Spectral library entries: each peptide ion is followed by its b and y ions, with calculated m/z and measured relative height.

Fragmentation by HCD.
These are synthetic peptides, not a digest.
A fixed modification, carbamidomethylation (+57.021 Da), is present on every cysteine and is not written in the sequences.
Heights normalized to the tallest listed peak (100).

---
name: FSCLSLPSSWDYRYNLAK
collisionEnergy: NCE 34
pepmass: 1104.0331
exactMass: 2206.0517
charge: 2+
mzs: [147.113,218.150,235.108,395.138,508.222,595.254,750.367,764.441,806.910,927.505,1042.532,1315.643,1402.675,1499.728,1612.812,1699.844]
intensities: [6,6,8,18,3,7,9,4,5,40,9,4,9,100,12,13]
ann: ["y(1)","y(2)","b(2)","b(3)","b(4)","b(5)","y(12)++","y(6)","y(13)++","y(7)","y(8)","y(10)","y(11)","y(12)","y(13)","y(14)"]

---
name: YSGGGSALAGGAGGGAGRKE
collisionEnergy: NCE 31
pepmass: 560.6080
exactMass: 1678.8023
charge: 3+
mzs: [251.103,276.155,309.172,337.683,365.146,366.193,401.712,430.223,458.733,489.278,494.252,550.794,560.315,580.236,586.313,617.337,629.829,658.339,674.358,686.850,693.320,715.361,731.379,758.877,764.357,802.417,859.438,878.400,916.460,987.497,1100.581,1171.618]
intensities: [24,1,1,3,2,6,4,3,11,4,16,14,25,2,10,4,7,13,7,16,2,100,17,82,4,4,6,2,25,19,4,1]
ann: ["b(2)","y(2)","y(6)++","y(7)++","b(4)","y(8)++","y(9)++","y(10)++","y(11)++","y(4)","y(12)++","y(13)++","y(5)","b(7)","y(14)++","y(6)","y(15)++","y(16)++","y(7)","y(17)++","b(8)","y(18)++","y(8)","y(19)++","b(9)","y(9)","y(10)","b(11)","y(11)","y(12)","y(13)","y(14)"]

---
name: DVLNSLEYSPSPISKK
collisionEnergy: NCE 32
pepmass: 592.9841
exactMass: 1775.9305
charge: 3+
mzs: [147.113,215.103,275.208,286.692,328.187,362.240,378.734,422.250,503.782,568.303,572.377,624.845,659.409,668.361,725.383,756.461,771.388,781.925,843.493,1006.557,1135.599,1248.683,1335.715]
intensities: [13,93,7,3,10,23,17,7,10,13,43,20,10,40,57,93,3,100,63,67,47,10,13]
ann: ["y(1)","b(2)","y(2)","y(5)++","b(3)","y(3)","y(7)++","y(8)++","y(9)++","y(10)++","y(5)","y(11)++","y(6)","y(12)++","y(13)++","y(7)","b(7)","y(14)++","y(8)","y(9)","y(10)","y(11)","y(12)"]

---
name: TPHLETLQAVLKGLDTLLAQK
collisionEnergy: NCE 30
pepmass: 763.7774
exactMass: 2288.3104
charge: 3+
mzs: [147.113,199.108,275.171,336.167,346.208,449.251,459.293,460.745,496.264,543.830,545.798,572.377,578.293,600.372,649.906,673.424,679.341,685.424,751.440,788.451,792.425,805.996,808.954,856.519,859.478,901.535,916.020,920.484,921.041,958.557,977.583,991.521,1008.080,1046.112,1086.652,1090.589,1199.736,1203.673,1298.804,1369.841]
intensities: [21,12,18,21,39,9,15,12,18,30,3,6,6,15,6,24,6,6,6,18,9,6,6,12,9,12,9,12,55,100,48,33,3,27,39,24,27,12,6,6]
ann: ["y(1)","b(2)","y(2)","b(3)","y(3)","b(4)","y(4)","b(8)++","b(9)++","y(10)++","b(10)++","y(5)","b(5)","y(11)++","y(12)++","y(6)","b(6)","y(13)++","b(14)++","y(7)","b(7)","y(15)++","b(15)++","y(16)++","b(16)++","y(8)","b(17)++","b(8)","y(17)++","y(9)","y(18)++","b(9)","b(19)++","y(19)++","y(10)","b(10)","y(11)","b(11)","y(12)","y(13)"]

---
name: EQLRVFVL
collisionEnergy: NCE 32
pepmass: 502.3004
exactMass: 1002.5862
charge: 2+
mzs: [132.102,231.170,527.294,626.362,746.492,773.430,872.499]
intensities: [71,22,15,24,34,100,45]
ann: ["y(1)","y(2)","b(4)","b(5)","y(6)","b(6)","b(7)"]

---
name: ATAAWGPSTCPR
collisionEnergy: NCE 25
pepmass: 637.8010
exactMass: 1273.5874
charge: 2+
mzs: [173.092,244.129,272.172,315.166,359.171,387.682,432.202,480.721,501.246,516.240,533.250,551.759,558.267,620.282,717.335,774.356,960.436,1031.473,1102.510]
intensities: [4,15,4,25,5,1,3,12,14,5,2,4,9,2,49,100,49,10,5]
ann: ["b(2)","b(3)","y(2)","b(4)","y(6)++","y(7)++","y(3)","y(8)++","b(5)","y(9)++","y(4)","y(10)++","b(6)","y(5)","y(6)","y(7)","y(8)","y(9)","y(10)"]

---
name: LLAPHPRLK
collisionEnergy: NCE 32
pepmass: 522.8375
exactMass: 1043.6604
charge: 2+
mzs: [147.113,227.175,260.197,298.213,325.708,374.235,409.753,416.298,466.295,513.351,532.324,650.410,747.462,818.500,931.584]
intensities: [13,80,3,14,47,84,53,2,15,72,4,18,100,49,6]
ann: ["y(1)","b(2)","y(2)","b(3)","y(5)++","y(6)++","y(7)++","y(3)","y(8)++","y(4)","b(5)","y(5)","y(6)","y(7)","y(8)"]